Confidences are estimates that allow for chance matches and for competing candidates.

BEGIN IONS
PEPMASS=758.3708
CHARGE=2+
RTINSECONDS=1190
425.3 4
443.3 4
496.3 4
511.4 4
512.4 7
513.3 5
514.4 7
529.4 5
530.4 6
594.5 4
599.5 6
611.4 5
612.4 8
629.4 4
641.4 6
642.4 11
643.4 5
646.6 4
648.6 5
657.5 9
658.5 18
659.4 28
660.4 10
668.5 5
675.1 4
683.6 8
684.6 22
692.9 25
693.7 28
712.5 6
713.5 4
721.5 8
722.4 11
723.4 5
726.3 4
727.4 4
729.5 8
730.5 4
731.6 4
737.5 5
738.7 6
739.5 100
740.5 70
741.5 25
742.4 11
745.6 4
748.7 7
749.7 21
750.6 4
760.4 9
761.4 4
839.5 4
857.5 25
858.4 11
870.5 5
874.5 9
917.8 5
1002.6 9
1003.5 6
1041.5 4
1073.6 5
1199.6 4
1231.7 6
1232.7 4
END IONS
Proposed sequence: AAAASAAQNTPSGTNAL (0.99)
Elemental formula: C61H102N20O25 | Calculated monoisotopic mass: 1514.7325 Da | Precursor mass error: -3.6 ppm | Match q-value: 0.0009 | Taxon: Homo sapiens | Order not fixed by the main ion series: S5-A6, P11-S12, G13-T14, N15-L17
Assigned peaks: 659.4: y(7), 857.5: b(10), 749.7: precursor-H2O(2+), 642.4: b(8), 858.4: b(10)+i, 660.4: y(7)+i, 760.4: y(8), 1002.6: y(10), 874.5: y(9), 514.4: b(7), 1003.5: y(10)+i, 641.4: y(7)-H2O, 1231.7: y(13), 1073.6: y(11), 643.4: b(8)+i, 443.3: b(6), 761.4: y(8)+i, 1232.7: y(13)+i, 496.3: b(7)-H2O, 1199.6: b(14), 1041.5: b(12), 425.3: b(6)-H2O, 839.5: b(10)-H2O

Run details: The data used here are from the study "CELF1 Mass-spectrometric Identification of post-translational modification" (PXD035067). Derived from Homo sapiens. Sample conditions: strain: MCF-10A; material: cells, GFP-CELF1 immunoprecipitate gel band; genotype: overexpression of GFP-tagged wild-type CELF1; extract: chymotrypsin digest. Protease for the digest: chymotrypsin. Instrument and fragmentation method: Orbitrap Fusion Lumos, CID. Fragments were measured at unit resolution, so match them within 0.5 m/z.